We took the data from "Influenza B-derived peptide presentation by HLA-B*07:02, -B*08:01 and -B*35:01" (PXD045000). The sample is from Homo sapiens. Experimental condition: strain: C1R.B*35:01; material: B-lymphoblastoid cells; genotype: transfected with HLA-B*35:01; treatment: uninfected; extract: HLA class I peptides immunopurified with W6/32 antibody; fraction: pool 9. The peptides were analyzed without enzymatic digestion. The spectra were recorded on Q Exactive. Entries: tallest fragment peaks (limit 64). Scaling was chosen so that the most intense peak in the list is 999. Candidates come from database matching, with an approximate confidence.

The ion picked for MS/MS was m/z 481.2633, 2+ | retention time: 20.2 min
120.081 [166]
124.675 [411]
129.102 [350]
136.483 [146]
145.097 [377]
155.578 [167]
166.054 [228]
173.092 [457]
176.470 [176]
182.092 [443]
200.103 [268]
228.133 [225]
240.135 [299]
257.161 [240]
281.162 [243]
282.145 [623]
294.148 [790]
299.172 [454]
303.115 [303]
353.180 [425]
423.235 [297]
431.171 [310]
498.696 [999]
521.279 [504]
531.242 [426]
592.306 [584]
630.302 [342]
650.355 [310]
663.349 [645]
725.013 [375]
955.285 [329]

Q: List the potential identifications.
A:
1. QAVAAVQKM(ox) (confident)

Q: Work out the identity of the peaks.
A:
mz,ion
294.148,y2
663.349,y6
282.145,b3-NH3
592.306,y5
521.279,y4
299.172,b3
182.092,b2-H2O
353.180,b4-NH3
650.355,b7-H2O
423.235,b5-H2O
200.103,b2
281.162,b3-H2O
257.161,int(QK)
166.054,y1
228.133,int(VQ)

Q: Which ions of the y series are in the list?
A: y1, y2, y4, y5 and y6.